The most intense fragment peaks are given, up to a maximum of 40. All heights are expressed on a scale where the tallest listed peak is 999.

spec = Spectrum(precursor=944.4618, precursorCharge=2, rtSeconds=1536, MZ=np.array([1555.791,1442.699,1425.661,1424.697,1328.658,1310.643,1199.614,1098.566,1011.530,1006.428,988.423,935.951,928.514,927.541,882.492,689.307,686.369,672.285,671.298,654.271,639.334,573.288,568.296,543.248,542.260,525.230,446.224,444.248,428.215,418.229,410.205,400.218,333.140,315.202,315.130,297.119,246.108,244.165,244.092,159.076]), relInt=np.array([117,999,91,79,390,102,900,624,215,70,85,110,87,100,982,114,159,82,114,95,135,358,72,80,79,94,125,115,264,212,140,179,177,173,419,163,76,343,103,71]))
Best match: TGSSINETSEPVIEEAPK (99%)
Elemental formula: C79H130N20O33
Precursor error: -1.0 ppm
Explained intensity: 89%
Bond coverage: 14 of 17
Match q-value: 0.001
Protein match: Uncharacterized protein (NEZAVI_LOCUS7924, A0A9P0MPK7)
Location: 249-266
Observed mass: 1886.909 Da
Matched peaks:
y13: 1442.699
y8: 882.492
y11: 1199.614
y10: 1098.566
b4-H2O: 315.130
y12: 1328.658
y5: 573.288
y2: 244.165
b5-H2O: 428.215
y9: 1011.530
a5: 418.229
b4: 333.140
y3: 315.202
y6: 686.369
int(PVIEEA): 639.334
b5: 446.224
y14: 1555.791
y4: 444.248
b7-H2O: 671.298
b7: 689.307
precursor-NH3²⁺: 935.951
int(NE): 244.092
y12-H2O: 1310.643
y13-NH3: 1425.661
b10-H2O: 988.423
b7-NH3: 672.285
b6-H2O: 542.260
y13-H2O: 1424.697
b3: 246.108
int(PVIEE): 568.296
b2: 159.076
b10: 1006.428

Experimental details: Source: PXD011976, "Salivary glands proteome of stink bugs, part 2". The sample is from Nezara viridula. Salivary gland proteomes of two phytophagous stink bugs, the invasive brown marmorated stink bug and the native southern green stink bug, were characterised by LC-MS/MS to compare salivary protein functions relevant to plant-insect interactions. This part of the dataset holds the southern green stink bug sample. The digest was prepared with trypsin. The instrument in this experiment was Q Exactive Plus.